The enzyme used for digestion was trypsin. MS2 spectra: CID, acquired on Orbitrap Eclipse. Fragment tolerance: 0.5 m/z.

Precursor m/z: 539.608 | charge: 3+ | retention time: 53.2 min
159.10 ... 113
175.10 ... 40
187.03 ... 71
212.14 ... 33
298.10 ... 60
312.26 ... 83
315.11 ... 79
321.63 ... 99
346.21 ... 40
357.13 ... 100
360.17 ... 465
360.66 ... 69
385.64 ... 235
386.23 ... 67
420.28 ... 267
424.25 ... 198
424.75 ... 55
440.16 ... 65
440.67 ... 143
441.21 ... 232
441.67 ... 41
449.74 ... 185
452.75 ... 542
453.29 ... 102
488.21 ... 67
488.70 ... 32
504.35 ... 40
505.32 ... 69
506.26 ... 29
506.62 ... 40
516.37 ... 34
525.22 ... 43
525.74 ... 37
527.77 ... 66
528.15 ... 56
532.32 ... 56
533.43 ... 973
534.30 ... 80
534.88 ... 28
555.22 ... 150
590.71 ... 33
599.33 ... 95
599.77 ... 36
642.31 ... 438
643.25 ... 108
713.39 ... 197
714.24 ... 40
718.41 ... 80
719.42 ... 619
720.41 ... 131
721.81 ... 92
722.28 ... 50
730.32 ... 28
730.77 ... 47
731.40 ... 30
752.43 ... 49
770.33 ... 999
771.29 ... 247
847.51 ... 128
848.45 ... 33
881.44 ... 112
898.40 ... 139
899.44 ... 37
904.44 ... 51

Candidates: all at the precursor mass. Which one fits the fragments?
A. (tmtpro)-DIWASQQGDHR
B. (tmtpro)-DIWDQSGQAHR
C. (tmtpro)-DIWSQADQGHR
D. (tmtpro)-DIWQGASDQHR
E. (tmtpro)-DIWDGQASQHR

Option D. Matching b and y ions: 9 for A, 9 for B, 9 for C, 19 for D and 10 for E.

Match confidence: confident, 99%
Explained peaks: 175.10 = y1 | 312.26 = y2 | 555.22 = y4 | 642.31 = y5 | 321.63 = y5^2+ | 713.39 = y6 | 357.13 = y6^2+ | 770.33 = y7 | 385.64 = y7^2+ | 898.40 = y8 | 449.74 = y8^2+ | 599.33 = y10^2+ | 420.28 = b1 | 533.43 = b2 | 719.42 = b3 | 360.17 = b3^2+ | 847.51 = b4 | 424.25 = b4^2+ | 904.44 = b5 | 452.75 = b5^2+ | 721.81 = b10^2+ | 881.44 = y8-NH3 | 505.32 = a2 | 159.10 = imm(W) | 534.30 = b2 iso1 | 643.25 = y5 iso1 | 714.24 = y6 iso1 | 720.41 = b3 iso1 | 771.29 = y7 iso1 | 848.45 = b4 iso1 | 899.44 = y8 iso1